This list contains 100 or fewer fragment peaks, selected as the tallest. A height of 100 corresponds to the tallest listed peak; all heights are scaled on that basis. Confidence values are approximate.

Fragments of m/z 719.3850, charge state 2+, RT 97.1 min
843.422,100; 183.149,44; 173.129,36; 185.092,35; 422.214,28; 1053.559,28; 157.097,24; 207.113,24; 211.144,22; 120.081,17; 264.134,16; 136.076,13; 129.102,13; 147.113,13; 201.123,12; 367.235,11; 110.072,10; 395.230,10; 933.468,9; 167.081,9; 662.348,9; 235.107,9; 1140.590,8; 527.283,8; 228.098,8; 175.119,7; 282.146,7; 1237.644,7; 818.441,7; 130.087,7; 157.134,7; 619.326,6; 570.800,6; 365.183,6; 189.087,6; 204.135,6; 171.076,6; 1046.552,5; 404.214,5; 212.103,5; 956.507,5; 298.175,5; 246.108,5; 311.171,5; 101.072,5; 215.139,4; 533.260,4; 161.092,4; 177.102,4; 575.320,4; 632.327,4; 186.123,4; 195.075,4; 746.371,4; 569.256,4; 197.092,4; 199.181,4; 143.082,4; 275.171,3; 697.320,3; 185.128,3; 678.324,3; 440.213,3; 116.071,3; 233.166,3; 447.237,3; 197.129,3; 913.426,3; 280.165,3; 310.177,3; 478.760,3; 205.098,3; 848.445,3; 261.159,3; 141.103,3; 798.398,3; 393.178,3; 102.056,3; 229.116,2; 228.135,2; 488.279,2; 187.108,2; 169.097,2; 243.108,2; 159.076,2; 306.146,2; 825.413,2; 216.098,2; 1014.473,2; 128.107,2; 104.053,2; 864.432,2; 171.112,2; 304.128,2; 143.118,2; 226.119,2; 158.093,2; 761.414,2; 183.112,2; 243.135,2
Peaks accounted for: y8 (843.42) | a2 (173.13) | y8++ (422.21) | y10 (1053.56) | int. PSP-H2O (264.13) | y1-H2O (129.10) | y1 (147.11) | b2 (201.12) | int. IPSP (395.23) | y11 (1140.59) | y10++ (527.28) | int. PSP (282.15) | y12 (1237.64) | y1-NH3 (130.09) | y12++ (619.33) | y11++ (570.80) | y4 (404.21) | y9 (956.51) | b3 (298.18) | int. PNV (311.17) | y5 (533.26) | y6 (632.33) | y7 (746.37) | int. PNVEE (569.26) | y3 (275.17) | int. PNVE (440.21) | b3-H2O (280.17) | y9++ (478.76) | imm. E (102.06) | y8-H2O (825.41) | b2-H2O (183.11)
Rank 1: SIPSPIPNVEEGAK
Assignment confidence: 95%
Mods: none | Elemental formula: C63H104N16O22 | Share of listed intensity explained: 45% | Protein match: CUB_2 domain-containing protein (CELE_Y46D2A.2, Q9N4X1) | Protein positions: 27-40 | Protein's organism: Caenorhabditis elegans

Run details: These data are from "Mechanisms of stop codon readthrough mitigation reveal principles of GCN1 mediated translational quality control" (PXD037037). The study's record names Caenorhabditis elegans and Homo sapiens. Enzymatic digestion was performed using trypsin. Spectra were recorded on Q Exactive HF using HCD fragmentation.